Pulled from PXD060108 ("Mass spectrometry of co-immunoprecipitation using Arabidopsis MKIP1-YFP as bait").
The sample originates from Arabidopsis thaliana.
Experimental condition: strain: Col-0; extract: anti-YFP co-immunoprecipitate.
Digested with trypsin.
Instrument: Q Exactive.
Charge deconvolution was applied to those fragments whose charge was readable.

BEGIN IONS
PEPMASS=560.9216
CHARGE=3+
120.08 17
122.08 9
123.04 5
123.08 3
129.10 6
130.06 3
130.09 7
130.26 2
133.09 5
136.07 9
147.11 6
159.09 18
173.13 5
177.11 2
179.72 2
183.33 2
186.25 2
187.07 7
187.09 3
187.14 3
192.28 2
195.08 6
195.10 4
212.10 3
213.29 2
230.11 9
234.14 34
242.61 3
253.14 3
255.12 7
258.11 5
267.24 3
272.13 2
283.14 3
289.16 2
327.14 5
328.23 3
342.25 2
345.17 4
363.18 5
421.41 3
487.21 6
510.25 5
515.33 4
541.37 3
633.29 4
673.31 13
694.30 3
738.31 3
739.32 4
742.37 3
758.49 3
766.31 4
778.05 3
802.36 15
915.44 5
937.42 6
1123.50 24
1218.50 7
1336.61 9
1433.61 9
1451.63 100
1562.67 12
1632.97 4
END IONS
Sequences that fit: not identified
Measured neutral mass: 1679.743 Da